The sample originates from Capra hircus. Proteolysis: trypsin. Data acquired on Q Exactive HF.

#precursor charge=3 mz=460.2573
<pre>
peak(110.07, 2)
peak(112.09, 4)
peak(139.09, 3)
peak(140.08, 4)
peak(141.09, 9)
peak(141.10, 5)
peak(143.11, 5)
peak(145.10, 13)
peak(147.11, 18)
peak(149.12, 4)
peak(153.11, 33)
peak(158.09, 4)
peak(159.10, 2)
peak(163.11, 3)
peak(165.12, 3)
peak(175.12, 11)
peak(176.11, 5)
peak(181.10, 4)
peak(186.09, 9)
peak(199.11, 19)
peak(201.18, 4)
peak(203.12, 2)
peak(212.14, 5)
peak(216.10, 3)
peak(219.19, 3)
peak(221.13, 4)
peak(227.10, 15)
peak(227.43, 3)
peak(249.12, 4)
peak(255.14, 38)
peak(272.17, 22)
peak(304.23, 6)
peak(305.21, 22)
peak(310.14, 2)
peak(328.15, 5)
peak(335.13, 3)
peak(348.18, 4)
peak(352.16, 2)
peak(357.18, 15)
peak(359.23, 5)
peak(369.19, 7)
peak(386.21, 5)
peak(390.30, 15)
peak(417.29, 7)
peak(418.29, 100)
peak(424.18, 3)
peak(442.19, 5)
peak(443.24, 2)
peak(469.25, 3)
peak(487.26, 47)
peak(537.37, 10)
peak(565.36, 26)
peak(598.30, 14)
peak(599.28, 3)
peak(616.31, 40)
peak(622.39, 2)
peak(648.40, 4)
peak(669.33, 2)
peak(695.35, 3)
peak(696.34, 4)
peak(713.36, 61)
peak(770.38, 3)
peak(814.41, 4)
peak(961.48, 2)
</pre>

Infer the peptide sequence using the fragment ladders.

The neutral mass is 1377.750 Da for the 3+ precursor at m/z 460.2573.

y series, C-terminal end first, starting from the mass of water plus a proton (19.018):
y1 175.12: +156.10 = R
y2 272.17: +97.05 = P
y3 386.21: +114.04 = N
y4 487.26: +101.05 = T
y5 616.31: +129.05 = E
y6 713.36: +97.05 = P
y7 814.41: +101.05 = T
y8 961.48: +147.07 = F
Last y ion to whole peptide (MH+): 417.28 = L/I with the terminal +304.21

b series | from N-terminus | start H+ (1.007):
b1 418.29: +417.28 = L/I with the terminal +304.21
b2 565.36: +147.07 = F

Answer: the peptide is [iTRAQ8plex]-IFTPETNPR, with calculated mass 1377.756 Da. The steps do not tell L from I, so the letters chosen there are not shown by the ladders.

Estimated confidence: 99%
Identified fragments: {"b1": 418.29, "y6": 713.36, "y4": 487.26, "y5": 616.31, "y2-NH3": 255.14, "b2": 565.36, "y2": 272.17, "int TP": 199.11, "int PE": 227.10, "a1": 390.30, "y6++": 357.18, "y5-H2O": 598.30, "y1": 175.12, "a2": 537.37, "y3-NH3": 369.19, "int PETN": 442.19, "int TPE": 328.15, "y3": 386.21, "y6-H2O++": 348.18, "int TP-H2O": 181.10, "immonium R-NH3": 112.09, "y1-NH3": 158.09, "y6-NH3": 696.34, "int FT-CO": 221.13, "b3-H2O": 648.40, "y7": 814.41, "int FT": 249.12, "int TN": 216.10, "y6-H2O": 695.35, "y4-H2O": 469.25, "int TPE-H2O": 310.14, "y8": 961.48}